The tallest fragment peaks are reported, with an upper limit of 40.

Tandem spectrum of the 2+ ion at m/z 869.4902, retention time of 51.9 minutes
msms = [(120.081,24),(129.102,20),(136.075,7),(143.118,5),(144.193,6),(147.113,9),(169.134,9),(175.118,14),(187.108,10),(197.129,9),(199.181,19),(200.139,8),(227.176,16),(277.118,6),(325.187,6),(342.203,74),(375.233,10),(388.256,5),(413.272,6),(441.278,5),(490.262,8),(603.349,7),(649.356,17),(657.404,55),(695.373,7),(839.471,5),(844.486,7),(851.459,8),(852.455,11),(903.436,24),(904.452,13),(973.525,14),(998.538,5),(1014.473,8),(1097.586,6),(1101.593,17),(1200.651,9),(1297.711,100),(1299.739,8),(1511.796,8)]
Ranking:
#1 LLDVPVQEQILDVTR, probability 99%
Modified residues: none
Theoretical neutral mass: 1736.9672 Da
Intensity explained: 60%
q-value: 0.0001
Neutral mass: 1736.966 Da
Matched peaks:
- y1, 175.118
- y3, 375.233
- y4, 490.262
- y5, 603.349
- y7, 844.486
- y8, 973.525
- y9, 1101.593
- y10, 1200.651
- y11, 1297.711
- y11++, 649.356
- y13, 1511.796
- b2, 227.176
- b3, 342.203
- b4, 441.278
- a2, 199.181
- a4, 413.272
- int VP-CO, 169.134
- int VP, 197.129
- int PVQ, 325.187
- int PVQEQI, 695.373

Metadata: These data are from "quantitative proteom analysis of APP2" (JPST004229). Sample from Arabidopsis thaliana. Digest: trypsin. Peptides were fragmented with HCD and the spectra were recorded on Orbitrap Exploris 480.